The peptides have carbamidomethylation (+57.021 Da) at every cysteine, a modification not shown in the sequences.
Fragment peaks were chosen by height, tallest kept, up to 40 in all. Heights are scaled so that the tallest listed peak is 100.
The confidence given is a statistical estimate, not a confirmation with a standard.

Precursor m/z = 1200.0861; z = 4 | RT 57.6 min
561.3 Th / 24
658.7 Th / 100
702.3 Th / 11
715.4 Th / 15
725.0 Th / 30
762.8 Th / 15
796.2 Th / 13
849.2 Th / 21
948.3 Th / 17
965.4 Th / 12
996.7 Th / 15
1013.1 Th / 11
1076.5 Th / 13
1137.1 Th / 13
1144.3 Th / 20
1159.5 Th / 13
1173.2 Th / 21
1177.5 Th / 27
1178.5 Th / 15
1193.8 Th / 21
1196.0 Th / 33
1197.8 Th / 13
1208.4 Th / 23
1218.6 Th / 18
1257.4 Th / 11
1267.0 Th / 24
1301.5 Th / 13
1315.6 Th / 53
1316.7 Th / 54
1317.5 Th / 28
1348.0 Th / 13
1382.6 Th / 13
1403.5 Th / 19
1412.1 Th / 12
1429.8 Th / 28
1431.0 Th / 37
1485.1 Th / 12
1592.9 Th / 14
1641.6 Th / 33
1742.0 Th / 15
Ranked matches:
1. TFTSQHFVQTPNKPDVTNENVFCIYQSAINPPHYELIYQR as its M+1 isotope: 0.60
2. TFTSQHFVQTPN[Deamidated]KPDVTNENVFCIYQSAINPPHYELIYQR: 0.10
3. TFTSQHFVQTPNKPDVTNEN[Deamidated]VFCIYQSAINPPHYELIYQR: 0.05
4. TFTSQHFVQTPNKPDVTN[Deamidated]ENVFCIYQSAINPPHYELIYQR: 0.05
5. none of these: 0.20
Protein match: Transmembrane protein 209 (TMEM209, Q96SK2)
Measured neutral mass: 4796.315 Da (M+1 peak)
Labelled peaks (top candidate): [(658.7, "y10++"), (1316.7, "y33+++"), (1315.6, "y10"), (1177.5, "b10"), (561.3, "y4-H2O or y8++"), (1267.0, "b22++"), (849.2, "b7"), (1193.8, "b31+++"), (1403.5, "b24++"), (1218.6, "y9"), (948.3, "b8"), (996.7, "y16++"), (762.8, "b20+++ or y12-H2O++"), (1178.5, "b10 isotope"), (715.4, "y11++"), (1137.1, "y28+++"), (1076.5, "b9"), (1159.5, "b10-H2O"), (965.4, "b17++"), (1485.1, "y24++ or b25++"), (1257.4, "b11-NH3 or b22-H2O++"), (702.3, "b6")]

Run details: Species listed for the study: Homo sapiens and Human coronavirus OC43. Experimental condition: strain: HEK293; material: cells. Protease for the digest: trypsin. Instrument = Orbitrap Fusion Lumos; fragmentation = HCD. Expect fragment mass errors of up to 0.5 m/z.